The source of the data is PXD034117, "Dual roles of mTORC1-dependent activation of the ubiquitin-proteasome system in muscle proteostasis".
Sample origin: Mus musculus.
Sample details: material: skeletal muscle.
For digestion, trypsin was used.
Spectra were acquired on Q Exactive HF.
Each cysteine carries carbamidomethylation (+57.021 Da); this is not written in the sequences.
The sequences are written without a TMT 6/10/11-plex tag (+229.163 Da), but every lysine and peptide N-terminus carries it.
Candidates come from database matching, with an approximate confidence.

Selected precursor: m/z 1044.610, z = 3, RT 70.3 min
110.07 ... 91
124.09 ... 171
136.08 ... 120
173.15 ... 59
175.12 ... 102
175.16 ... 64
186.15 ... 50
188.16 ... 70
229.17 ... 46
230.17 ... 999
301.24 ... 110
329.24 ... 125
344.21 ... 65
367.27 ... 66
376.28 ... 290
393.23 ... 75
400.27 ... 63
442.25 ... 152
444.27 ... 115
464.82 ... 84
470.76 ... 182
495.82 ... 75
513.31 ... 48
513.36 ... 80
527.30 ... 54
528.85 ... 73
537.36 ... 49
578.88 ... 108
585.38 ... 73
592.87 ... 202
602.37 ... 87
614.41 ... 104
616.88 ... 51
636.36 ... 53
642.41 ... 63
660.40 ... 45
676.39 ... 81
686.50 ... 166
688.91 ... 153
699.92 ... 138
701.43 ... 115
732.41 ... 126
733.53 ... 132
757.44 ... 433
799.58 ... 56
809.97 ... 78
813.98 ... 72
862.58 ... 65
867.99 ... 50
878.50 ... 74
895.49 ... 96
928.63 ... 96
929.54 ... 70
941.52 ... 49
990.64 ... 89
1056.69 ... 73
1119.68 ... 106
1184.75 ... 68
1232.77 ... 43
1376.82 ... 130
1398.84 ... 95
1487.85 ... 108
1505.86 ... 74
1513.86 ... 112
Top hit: VKLEQQVDDLEGSLEQEKK
Certainty: 99%
Modifications: only the fixed ones
Molecular formula: C126[13C]16H239N29[15N]4O44
Matched intensity: 64%
Bond coverage: 18 of 18
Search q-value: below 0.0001
Stretches of unproven order: none
Matched peaks: 230.17 is intact tag, 301.24 is a(1), 329.24 is b(1), 367.27 is y(2)(2+), 376.28 is y(1), 464.82 is b(4)(2+), 495.82 is y(4)(2+), 528.85 is b(5)(2+), 592.87 is b(6)(2+), 616.88 is y(6)(2+), 642.41 is b(7)(2+), 660.40 is y(7)(2+), 686.50 is b(2), 688.91 is y(8)(2+), 699.92 is b(8)(2+), 733.53 is y(2), 757.44 is b(9)(2+), 799.58 is b(3), 809.97 is y(10)(2+), 813.98 is b(10)(2+), 862.58 is y(3), 878.50 is b(11)(2+), 928.63 is b(4), 941.52 is b(13)-18(2+), 990.64 is y(4), 1056.69 is b(5), 1119.68 is y(5), 1184.75 is b(6), 1232.77 is y(6), 1376.82 is y(8), 1398.84 is b(8), 1487.85 is y(9)-18, 1505.86 is y(9), 1513.86 is b(9)